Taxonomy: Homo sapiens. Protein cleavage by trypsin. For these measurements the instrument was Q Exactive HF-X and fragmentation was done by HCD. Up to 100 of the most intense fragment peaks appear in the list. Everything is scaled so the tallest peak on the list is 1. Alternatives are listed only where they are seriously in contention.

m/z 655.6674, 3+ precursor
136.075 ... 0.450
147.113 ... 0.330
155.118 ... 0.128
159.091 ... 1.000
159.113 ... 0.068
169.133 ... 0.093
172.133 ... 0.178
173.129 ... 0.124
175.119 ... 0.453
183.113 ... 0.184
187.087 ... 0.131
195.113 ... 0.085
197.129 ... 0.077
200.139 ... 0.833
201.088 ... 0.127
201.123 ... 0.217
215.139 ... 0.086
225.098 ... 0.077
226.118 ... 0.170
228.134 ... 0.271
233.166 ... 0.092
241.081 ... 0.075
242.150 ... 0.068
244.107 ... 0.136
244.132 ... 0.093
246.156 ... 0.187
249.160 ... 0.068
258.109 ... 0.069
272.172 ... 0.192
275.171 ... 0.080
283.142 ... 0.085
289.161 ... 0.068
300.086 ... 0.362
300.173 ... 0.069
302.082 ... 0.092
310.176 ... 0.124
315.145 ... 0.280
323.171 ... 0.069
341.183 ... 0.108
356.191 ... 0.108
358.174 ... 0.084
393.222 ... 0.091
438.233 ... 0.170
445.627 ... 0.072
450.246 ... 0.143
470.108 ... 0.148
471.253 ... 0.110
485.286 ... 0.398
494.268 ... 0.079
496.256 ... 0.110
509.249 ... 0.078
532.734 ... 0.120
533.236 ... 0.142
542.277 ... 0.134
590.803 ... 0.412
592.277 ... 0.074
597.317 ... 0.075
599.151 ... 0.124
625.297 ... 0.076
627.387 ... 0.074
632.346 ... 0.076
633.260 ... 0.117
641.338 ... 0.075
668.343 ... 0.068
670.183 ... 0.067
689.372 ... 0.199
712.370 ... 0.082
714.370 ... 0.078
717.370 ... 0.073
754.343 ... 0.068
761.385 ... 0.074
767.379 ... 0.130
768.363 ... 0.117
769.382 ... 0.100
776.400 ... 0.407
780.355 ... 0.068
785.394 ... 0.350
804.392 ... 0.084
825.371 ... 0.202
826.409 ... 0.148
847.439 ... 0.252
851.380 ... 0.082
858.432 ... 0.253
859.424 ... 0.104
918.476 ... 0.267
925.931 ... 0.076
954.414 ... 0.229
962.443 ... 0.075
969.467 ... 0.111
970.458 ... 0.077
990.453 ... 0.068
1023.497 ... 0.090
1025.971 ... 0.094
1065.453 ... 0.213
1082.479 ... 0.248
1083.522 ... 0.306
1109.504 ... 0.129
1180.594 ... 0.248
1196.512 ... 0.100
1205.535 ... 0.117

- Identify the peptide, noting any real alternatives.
  - AGWLDKNPPQGSYIYQK, 0.99

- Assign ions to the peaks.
  - 147.113: y1
- 275.171: y2
- 438.233: y3
- 714.370: y5
- 858.432: y7
- 542.277: y9++
- 1180.594: y10
- 590.803: y10++
- 769.382: y13++
- 315.145: b3
- 785.394: b7
- 969.467: y8-NH3
- 767.379: b7-H2O
- 768.363: b7-NH3
- 283.142: internal PQG
- 323.171: internal PPQ
- 358.174: internal DKN
- 471.253: internal LDKN
- 533.236: internal PQGSY
- 136.075: immonium Y
- 159.091: immonium W